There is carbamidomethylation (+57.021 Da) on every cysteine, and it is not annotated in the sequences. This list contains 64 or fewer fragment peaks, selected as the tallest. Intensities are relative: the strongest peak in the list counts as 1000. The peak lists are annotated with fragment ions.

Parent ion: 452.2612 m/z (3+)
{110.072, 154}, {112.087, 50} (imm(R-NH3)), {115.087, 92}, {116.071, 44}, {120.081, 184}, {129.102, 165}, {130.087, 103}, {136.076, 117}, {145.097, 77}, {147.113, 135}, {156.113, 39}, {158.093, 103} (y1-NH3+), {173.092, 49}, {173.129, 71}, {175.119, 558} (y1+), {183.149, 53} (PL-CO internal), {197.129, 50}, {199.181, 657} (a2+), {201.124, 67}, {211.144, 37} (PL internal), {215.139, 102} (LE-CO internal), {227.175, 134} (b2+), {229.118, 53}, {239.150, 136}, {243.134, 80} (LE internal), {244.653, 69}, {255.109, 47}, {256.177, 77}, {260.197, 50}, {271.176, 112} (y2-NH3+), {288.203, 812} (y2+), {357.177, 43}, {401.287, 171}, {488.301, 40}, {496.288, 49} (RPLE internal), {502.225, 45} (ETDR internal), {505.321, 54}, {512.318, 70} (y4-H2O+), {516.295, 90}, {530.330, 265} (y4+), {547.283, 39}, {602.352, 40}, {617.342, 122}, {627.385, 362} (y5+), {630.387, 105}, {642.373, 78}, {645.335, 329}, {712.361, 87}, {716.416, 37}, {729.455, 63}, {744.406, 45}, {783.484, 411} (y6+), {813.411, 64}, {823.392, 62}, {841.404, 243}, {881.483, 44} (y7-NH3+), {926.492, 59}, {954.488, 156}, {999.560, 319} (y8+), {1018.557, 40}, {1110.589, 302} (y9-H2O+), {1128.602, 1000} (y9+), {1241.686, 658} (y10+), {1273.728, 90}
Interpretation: LLETDRPLEIR [0.90]; alternatively LLETDRPELIR [0.10]
These differ by one swap of neighbours.
Modifications: none | Bonds covered: 8 of 10 | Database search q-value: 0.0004 | Order not shown by the fragments: T4-D5, L8-E9

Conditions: The study covers Spodoptera frugiperda and Trichoplusia ni. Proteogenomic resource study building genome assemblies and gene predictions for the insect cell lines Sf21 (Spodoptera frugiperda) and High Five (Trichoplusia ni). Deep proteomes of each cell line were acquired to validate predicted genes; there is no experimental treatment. Recorded for this sample: strain: Sf21; material: cells; extract: tryptic peptides, high pH reversed-phase prefractionated; method: MaxQuant Andromeda peak list, HCD FTMS. The sample was digested using trypsin. Fragments with a clear isotope pattern were recalculated as singly charged ions.